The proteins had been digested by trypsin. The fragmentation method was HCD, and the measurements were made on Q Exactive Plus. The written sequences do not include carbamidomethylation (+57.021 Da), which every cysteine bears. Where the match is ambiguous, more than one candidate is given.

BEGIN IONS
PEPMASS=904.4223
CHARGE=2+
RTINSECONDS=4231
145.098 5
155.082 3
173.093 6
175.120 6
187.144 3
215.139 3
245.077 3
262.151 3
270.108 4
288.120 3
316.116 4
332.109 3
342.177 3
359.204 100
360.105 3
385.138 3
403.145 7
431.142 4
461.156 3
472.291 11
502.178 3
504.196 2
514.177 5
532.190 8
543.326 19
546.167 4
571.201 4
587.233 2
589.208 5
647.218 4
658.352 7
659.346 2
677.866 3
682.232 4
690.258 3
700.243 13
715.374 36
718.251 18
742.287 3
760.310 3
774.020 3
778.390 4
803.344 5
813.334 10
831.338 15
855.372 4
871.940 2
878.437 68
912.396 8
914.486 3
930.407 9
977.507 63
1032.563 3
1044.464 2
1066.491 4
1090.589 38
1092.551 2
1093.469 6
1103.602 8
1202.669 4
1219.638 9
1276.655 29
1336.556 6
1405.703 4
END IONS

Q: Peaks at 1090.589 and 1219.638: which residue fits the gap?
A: It works out to 129.049, which fits glutamate (E) (residue mass 129.043).

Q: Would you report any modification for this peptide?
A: Affirmative: deamidation on N3.

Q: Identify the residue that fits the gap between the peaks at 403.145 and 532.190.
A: Observed difference: 129.045. Matching residue: glutamate (E). Residue mass: 129.043.

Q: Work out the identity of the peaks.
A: 175.120 = y_1 +R; 262.151 = y_2 +S; 359.204 = y_3 +P; 472.291 = y_4 +I; 543.326 = y_5 +A; 658.352 = y_6 +D; 715.374 = y_7 +G; 878.437 = y_8 +Y; 977.507 = y_9 +V; 1090.589 = y_10 +I; 1219.638 = y_11 +E; 1276.655 = y_12 +G; 1405.703 = y_13 +E; 173.093 = b_2 +AT; 288.120 = b_3 +N(+0.98); 403.145 = b_4 +D; 532.190 = b_5 +E; 589.208 = b_6 +G; 718.251 = b_7 +E; 831.338 = b_8 +I; 930.407 = b_9 +V; 1093.469 = b_10 +Y; 1336.556 = b_13 +GDA; 342.177 = y_3-NH3; 155.082 = b_2-H2O; 270.108 = b_3-H2O; 385.138 = b_4-H2O; 514.177 = b_5-H2O; 571.201 = b_6-H2O; 700.243 = b_7-H2O; 813.334 = b_8-H2O; 912.396 = b_9-H2O; 145.098 = a_2; 504.196 = a_5; 690.258 = a_7; 803.344 = a_8; 245.077 = int(DE); 316.116 = int(EGE); 332.109 = int(TN(+0.98)D); 360.105 = int(N(+0.98)DE); 431.142 = int(DEGE)

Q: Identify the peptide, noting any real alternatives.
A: ATN(+0.98)DEGEIVYGDAIPSR
Estimated confidence: near certain